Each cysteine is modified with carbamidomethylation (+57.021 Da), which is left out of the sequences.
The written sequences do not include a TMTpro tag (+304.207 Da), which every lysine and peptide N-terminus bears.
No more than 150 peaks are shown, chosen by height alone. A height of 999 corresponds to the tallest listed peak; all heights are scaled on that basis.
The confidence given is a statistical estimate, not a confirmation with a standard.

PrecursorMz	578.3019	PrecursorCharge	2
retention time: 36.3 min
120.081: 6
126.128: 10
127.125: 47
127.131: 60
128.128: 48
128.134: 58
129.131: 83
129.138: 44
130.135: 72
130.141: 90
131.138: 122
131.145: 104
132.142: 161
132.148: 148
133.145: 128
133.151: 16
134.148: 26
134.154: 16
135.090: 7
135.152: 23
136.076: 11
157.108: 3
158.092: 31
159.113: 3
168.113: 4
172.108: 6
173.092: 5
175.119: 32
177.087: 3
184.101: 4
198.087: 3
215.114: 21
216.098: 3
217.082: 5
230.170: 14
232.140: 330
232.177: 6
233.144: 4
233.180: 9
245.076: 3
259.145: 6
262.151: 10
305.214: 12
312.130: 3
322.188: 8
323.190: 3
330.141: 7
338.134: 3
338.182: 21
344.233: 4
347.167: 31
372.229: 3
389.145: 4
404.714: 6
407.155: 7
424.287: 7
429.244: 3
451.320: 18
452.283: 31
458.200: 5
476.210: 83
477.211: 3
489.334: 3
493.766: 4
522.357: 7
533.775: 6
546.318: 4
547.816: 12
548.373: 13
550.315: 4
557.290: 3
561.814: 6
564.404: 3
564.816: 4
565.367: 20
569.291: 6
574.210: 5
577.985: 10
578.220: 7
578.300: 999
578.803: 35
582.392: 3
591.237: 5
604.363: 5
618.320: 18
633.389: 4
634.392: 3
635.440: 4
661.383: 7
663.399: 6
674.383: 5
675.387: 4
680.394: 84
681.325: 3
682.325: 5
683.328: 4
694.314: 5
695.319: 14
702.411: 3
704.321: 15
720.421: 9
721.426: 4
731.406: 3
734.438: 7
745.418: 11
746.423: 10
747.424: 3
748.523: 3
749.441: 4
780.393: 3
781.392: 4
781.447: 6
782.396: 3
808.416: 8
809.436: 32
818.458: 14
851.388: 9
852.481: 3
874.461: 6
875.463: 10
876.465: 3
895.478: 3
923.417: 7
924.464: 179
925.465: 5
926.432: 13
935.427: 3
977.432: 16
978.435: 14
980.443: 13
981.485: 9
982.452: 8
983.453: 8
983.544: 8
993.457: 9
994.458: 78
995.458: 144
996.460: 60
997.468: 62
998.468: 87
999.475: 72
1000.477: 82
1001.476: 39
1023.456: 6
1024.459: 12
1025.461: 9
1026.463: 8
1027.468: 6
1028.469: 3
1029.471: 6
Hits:
1. FLDEDGR | confident
PTMs: only the fixed ones; Calculated monoisotopic mass: 1154.5892 Da; Mass error: +0.0 ppm; Intensity explained: 72%; Cleavages seen: 6 of 6; Protein: Cytochrome P450 2S1 (Cyp2s1, Q9DBX6); Position in protein: 418-424
Marked peaks:
175.119 → y1
232.140 → y2
347.167 → y3
476.210 → y4
591.237 → y5
704.321 → y6
452.283 → b1
565.367 → b2
680.394 → b3
809.436 → b4
924.464 → b5
981.485 → b6
157.108 → y1-H2O
158.092 → y1-NH3
215.114 → y2-NH3
330.141 → y3-NH3
458.200 → y4-H2O
574.210 → y5-NH3
424.287 → a1
569.291 → precursor-H2O++
578.300 → precursor++
217.082 → DE-CO internal
245.076 → DE internal
120.081 → immonium F
305.214 → whole tag
126.128 → reporter ion
127.125 → reporter ion
127.131 → reporter ion
128.128 → reporter ion
128.134 → reporter ion
129.131 → reporter ion
129.138 → reporter ion
130.135 → reporter ion
130.141 → reporter ion
131.138 → reporter ion
131.145 → reporter ion
132.142 → reporter ion
132.148 → reporter ion
133.145 → reporter ion
133.151 → reporter ion
134.148 → reporter ion
134.154 → reporter ion
135.152 → reporter ion
233.144 → y2 13C
477.211 → y4 13C
578.803 → precursor++ 13C
925.465 → b5 13C

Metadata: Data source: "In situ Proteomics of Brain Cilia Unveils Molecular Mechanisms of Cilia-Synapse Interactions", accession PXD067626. Origin (species): Mus musculus. Recorded for this sample: extract: streptavidin-enriched biotinylated proteins; fraction: fraction 3. Proteins were proteolysed with trypsin. Fragmentation type: HCD.